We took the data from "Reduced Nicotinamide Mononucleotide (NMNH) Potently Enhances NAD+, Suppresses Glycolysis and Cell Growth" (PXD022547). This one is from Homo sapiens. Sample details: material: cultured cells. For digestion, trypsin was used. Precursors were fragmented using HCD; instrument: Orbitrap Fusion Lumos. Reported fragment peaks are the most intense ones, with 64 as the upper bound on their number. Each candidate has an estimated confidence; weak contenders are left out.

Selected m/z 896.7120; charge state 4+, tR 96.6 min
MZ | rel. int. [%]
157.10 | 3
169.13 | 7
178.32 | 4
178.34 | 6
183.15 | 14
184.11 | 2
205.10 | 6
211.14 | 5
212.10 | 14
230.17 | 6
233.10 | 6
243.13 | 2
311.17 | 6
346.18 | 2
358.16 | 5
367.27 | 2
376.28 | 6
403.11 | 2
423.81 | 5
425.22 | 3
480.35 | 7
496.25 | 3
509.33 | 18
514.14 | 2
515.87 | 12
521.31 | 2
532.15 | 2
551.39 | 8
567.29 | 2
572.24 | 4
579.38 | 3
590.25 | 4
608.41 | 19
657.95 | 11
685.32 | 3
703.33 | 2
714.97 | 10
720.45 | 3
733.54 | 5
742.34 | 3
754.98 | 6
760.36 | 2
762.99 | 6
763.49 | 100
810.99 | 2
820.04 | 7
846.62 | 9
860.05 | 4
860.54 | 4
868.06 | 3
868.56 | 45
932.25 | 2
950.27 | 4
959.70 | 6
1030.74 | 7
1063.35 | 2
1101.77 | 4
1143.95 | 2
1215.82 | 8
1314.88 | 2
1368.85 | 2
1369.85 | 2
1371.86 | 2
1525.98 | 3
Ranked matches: {"TMLEDLGMDDEGDDDPVPLPNVNAAILK(+229.16)K(+229.16)": "very high, 99%"}
PTMs: a TMT 6/10/11-plex tag on K28 and a TMT 6/10/11-plex tag on K29
Molecular formula: C149[13C]8H257N35[15N]2O53S2
Calculated monoisotopic mass: 3582.8203 Da
Precursor mass error: -0.4 ppm
Protein: S-phase kinase-associated protein 1 (SKP1, P63208)
Observed mass: 3582.819 Da
Fragment assignments:
376.28: y1
733.54: y2
367.27: y2++
846.62: y3
423.81: y3++
959.70: y4
480.35: y4++
1030.74: y5
515.87: y5++
1101.77: y6
551.39: y6++
1215.82: y7
608.41: y7++
1314.88: y8
657.95: y8++
714.97: y9++
1525.98: y10
763.49: y10++
509.33: y10+++
820.04: y11++
868.56: y12++
579.38: y12+++
233.10: b2
346.18: b3
590.25: b5
703.33: b6
760.36: b7
754.98: y10-NH3++
860.05: y12-NH3++
572.24: b5-H2O
685.32: b6-H2O
742.34: b7-H2O
205.10: a2
183.15: int(PL-CO)
184.11: int(PN-CO)
211.14: int(PL)
212.10: int(PN)
243.13: int(LE)
311.17: int(PNV)
358.16: int(LED)
403.11: int(GDDD)
425.22: int(PNVN)
496.25: int(PNVNA)
521.31: int(PLPNV)
567.29: int(PNVNAA)
230.17: intact tag